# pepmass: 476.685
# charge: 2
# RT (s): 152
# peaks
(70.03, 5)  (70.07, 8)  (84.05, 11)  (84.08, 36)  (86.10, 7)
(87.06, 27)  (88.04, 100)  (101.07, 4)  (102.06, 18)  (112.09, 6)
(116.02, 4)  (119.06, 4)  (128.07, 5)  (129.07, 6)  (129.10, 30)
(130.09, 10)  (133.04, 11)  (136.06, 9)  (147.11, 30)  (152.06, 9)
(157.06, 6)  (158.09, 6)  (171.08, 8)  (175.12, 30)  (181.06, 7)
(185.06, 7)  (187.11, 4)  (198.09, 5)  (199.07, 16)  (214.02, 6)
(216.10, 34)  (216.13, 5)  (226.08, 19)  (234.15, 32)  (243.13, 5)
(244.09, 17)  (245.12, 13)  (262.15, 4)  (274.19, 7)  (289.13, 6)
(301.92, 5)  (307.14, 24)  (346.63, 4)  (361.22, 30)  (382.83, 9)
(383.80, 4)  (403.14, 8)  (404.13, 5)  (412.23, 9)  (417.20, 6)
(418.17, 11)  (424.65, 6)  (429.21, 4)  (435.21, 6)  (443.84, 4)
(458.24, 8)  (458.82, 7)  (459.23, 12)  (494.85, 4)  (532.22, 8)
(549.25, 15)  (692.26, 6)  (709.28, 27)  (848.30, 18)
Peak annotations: {"147.11": "y1 +K", "307.14": "y2 +C(cam)", "435.21": "y3 +Q", "549.25": "y4 +N", "709.28": "y5 +C(cam)", "244.09": "b2 +NE", "404.13": "b3 +C(cam)", "129.10": "y1-H2O", "130.09": "y1-NH3", "289.13": "y2-H2O", "417.20": "y3-H2O", "418.17": "y3-NH3", "532.22": "y4-NH3", "692.26": "y5-NH3", "346.63": "y5-NH3++", "226.08": "b2-H2O", "87.06": "a1", "216.10": "a2", "403.14": "C(cam)NQ internal", "84.05": "imm E-H2O", "84.08": "imm K-NH3", "101.07": "imm Q", "102.06": "imm E", "133.04": "imm C(cam)"}
Candidate sequences:
- NEC(cam)NQC(cam)K - 99%
Modifications: carbamidomethylation on C3 and carbamidomethylation on C6
Share of listed intensity explained: 46%
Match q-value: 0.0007
Source protein: RNA-binding protein FUS (FUS, P35637)
Position in protein: 442-448
Taxon: Homo sapiens
Precursor neutral mass: 951.355 Da
Residues whose order the peaks leave open: N1-E2

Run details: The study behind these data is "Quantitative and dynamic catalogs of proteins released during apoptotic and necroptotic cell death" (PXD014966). Derived from Homo sapiens. Recorded for this sample: time: 7 h; method: label-free. Digestion was done with trypsin. Method used for fragmentation: HCD.